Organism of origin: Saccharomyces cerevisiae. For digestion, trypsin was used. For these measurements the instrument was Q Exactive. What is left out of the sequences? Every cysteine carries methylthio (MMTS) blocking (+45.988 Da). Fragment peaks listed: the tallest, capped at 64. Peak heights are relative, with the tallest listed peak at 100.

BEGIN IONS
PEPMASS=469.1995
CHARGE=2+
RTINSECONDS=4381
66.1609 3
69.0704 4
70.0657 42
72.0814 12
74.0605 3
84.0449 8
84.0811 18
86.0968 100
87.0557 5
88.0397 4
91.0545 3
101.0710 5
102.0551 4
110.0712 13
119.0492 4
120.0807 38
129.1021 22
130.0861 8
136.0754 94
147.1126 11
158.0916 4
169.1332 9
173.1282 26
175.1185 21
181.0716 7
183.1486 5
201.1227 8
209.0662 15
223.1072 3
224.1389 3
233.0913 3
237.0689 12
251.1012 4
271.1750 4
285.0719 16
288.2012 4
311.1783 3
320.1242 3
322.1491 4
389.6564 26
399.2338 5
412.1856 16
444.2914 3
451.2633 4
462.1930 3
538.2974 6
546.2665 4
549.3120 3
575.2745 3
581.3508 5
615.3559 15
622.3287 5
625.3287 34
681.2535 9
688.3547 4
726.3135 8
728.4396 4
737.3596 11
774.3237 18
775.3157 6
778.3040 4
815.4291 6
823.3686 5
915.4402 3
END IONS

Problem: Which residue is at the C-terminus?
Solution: Arginine (R)

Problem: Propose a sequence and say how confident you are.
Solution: YCSSYLR
Est. probability: 99%

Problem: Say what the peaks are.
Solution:
86.0968	L/I immonium
136.0754	Y immonium
158.0916	y1-NH3
175.1185	y1
271.1750	y2-NH3
285.0719	a2
288.2012	y2
451.2633	y3
538.2974	y4
625.3287	y5
774.3237	y6

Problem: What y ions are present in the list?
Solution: y1, y2, y3, y4, y5 and y6.

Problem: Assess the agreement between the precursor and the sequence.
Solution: The expected m/z is 469.1990, making the error +1.2 ppm.

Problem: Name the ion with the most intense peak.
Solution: m/z 86.0968 is assigned as L/I immonium, that is, the immonium ion of leucine or isoleucine.

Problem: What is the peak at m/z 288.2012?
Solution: What appears at m/z 288.2012 is y2, namely the last 2 residues (LR), charge 1+.